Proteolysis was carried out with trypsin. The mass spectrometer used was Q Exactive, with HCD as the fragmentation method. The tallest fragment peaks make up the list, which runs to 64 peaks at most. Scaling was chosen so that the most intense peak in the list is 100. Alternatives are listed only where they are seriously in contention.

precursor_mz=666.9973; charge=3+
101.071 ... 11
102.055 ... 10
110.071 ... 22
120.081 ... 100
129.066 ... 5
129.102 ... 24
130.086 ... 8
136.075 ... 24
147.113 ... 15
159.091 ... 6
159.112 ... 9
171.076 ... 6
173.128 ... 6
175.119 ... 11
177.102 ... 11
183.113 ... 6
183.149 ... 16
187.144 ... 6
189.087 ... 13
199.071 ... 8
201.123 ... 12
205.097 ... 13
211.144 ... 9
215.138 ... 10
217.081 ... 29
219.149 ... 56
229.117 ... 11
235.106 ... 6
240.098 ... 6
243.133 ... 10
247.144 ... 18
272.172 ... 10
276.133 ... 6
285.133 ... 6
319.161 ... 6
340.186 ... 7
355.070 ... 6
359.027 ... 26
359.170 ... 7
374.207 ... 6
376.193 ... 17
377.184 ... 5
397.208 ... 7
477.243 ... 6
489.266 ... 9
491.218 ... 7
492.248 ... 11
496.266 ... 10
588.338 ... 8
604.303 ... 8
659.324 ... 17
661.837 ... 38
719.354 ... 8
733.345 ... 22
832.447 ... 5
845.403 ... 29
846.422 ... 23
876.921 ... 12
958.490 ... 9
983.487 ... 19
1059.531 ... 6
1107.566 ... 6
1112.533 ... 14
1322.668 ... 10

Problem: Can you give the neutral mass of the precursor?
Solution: From (m/z − 1.00728) × 3 we get 1997.970 Da.

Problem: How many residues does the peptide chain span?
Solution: Its length is 17 residues.

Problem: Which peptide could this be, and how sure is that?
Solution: VFSEVDPIEHIEIDNSR
Confidence: 0.99

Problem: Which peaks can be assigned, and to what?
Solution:
120.081 imm F
219.149 a2+
661.837 y11++
217.081 SE internal
846.422 y7+
110.071 imm H
733.345 y6+
983.487 y8+
247.144 b2+
376.193 y3+
183.149 PI-CO internal
1112.533 y9+
189.087 SE-CO internal
201.123 EV-CO internal
876.921 y15++
175.119 y1+
229.117 EV internal
492.248 y8++
215.138 IE-CO internal
1322.668 y11+
243.133 IE internal
102.055 imm E
211.144 PI internal
719.354 y12++
604.303 y5+
199.071 SE-H2O internal
340.186 PIE internal
491.218 y4+
359.170 y3-NH3+
235.106 FS internal
477.243 PIEH internal

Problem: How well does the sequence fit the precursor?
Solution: Calculation gives m/z 666.9971, hence an error of +0.3 ppm.

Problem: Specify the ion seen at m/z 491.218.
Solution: The ion y4+ accounts for m/z 491.218: the last 4 residues (DNSR), charge 1+.

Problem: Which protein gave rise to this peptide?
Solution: Nuclear pore complex protein Nup154 (Nup154, Q9V463), residues 250 to 266.

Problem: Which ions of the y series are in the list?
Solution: y1, y3, y4, y5, y6, y7, y8, y9, y11, y12 and y15.